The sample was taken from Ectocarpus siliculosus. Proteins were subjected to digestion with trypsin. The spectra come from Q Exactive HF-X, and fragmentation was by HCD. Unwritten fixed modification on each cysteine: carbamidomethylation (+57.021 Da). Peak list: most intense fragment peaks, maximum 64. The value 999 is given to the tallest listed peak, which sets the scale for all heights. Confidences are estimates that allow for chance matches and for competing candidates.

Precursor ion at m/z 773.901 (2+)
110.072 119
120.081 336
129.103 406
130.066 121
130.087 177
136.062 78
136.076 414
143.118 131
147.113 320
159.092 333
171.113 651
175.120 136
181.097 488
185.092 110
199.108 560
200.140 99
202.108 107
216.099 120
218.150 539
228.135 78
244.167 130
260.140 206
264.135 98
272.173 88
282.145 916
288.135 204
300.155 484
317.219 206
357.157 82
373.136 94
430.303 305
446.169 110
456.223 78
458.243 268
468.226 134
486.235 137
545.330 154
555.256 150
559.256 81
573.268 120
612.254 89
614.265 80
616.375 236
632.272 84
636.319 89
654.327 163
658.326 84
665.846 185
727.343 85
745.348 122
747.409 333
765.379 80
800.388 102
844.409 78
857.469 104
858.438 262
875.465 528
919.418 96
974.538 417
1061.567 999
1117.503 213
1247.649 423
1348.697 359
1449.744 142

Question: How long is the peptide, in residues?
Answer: The peptide is 14 residues long.

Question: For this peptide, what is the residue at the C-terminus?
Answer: Residue: lysine (K).

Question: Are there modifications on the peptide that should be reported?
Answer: Negative.

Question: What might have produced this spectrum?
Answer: PTTWSVQMADLVAK
Conf.: near certain, 99%

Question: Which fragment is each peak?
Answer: 129.103 y1-H2O | 130.087 y1-NH3 | 147.113 y1 | 159.092 imm. W | 171.113 a2 | 181.097 b2-H2O | 199.108 b2 | 200.140 y2-H2O | 218.150 y2 | 228.135 internal VQ | 260.140 internal TW-CO | 282.145 b3-H2O | 288.135 internal TW | 300.155 b3 | 317.219 y3 | 430.303 y4 | 446.169 internal QMAD | 458.243 a4 | 468.226 b4-H2O | 486.235 b4 | 545.330 y5 | 555.256 b5-H2O | 573.268 b5 | 654.327 b6-H2O | 665.846 y12-H2O++ | 747.409 y7 | 800.388 b7 | 858.438 y8-NH3 | 875.465 y8 | 974.538 y9 | 1061.567 y10 | 1117.503 b10 | 1247.649 y11 | 1348.697 y12 | 1449.744 y13

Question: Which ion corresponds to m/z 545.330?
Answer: m/z 545.330 = y5; the last 5 residues (DLVAK), charge 1+.

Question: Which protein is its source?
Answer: glycerophosphodiester phosphodiesterase (Esi_0132_0008, D8LEK2), residues 299 to 312.